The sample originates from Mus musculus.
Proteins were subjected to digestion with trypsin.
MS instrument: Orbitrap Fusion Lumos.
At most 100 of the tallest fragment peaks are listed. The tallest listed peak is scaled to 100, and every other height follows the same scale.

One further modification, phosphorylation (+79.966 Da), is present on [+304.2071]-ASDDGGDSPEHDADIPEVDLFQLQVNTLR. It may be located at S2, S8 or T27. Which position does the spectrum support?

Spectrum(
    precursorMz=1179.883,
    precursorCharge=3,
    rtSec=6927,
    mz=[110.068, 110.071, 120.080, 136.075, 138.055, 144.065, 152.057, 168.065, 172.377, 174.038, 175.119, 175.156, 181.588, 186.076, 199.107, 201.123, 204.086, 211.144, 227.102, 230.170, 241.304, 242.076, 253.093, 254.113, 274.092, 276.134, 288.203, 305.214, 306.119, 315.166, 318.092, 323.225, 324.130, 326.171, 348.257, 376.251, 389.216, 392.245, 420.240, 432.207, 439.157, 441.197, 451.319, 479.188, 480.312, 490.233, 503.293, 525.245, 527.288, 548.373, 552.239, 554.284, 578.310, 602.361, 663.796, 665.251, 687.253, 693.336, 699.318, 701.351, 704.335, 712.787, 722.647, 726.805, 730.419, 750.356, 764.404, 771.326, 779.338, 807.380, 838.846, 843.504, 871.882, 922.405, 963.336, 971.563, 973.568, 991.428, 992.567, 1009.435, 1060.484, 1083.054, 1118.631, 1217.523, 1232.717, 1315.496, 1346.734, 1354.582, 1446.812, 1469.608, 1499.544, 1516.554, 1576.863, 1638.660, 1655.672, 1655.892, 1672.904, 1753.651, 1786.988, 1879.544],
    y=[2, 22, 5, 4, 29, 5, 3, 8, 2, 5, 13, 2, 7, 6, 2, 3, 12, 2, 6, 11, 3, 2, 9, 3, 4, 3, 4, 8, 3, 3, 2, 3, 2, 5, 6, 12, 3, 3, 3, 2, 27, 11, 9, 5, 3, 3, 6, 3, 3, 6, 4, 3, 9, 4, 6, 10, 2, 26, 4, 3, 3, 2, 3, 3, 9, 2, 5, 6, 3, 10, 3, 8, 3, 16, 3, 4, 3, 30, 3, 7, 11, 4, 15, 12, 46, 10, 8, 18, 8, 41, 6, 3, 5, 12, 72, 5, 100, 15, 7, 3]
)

Site: S8. Peptide: [+304.2071]-ASDDGGDS[+79.9663]PEHDADIPEVDLFQLQVNTLR. The observation of b4 at 693.336, b6 at 807.380 and b7 at 922.405 is consistent with S8 and inconsistent with S2. Modification at S8 explains y9 at 1118.631, b10 at 1315.496 and b14 at 1753.651; modification at T27 does not.

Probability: 99%
Peak assignments:
immonium H: 110.071
immonium F: 120.080
y1: 175.119
PE-CO internal: 199.107
IP internal: 211.144
PE internal: 227.102
HD internal: 253.093
FQ internal: 276.134
y2: 288.203
tag ion: 305.214
VNT internal: 315.166
SDD internal: 318.092
HDA internal: 324.130
DIP internal: 326.171
a1: 348.257
b1: 376.251
LFQ internal: 389.216
HDAD internal: 439.157
PEVD internal: 441.197
PEHD internal: 479.188
y4: 503.293
PEVDL internal: 554.284
b3: 578.310
y5: 602.361
PEHDAD internal: 665.251
b4: 693.336
PEVDLF internal: 701.351
y6: 730.419
b5: 750.356
b6: 807.380
y7: 843.504
b7: 922.405
y8: 971.563
b8-H3PO4: 991.428
y9: 1118.631
b10-H3PO4: 1217.523
b10: 1315.496
y11: 1346.734
b11-H3PO4: 1354.582
b12-H3PO4: 1469.608
b14-H3PO4: 1655.672
b14: 1753.651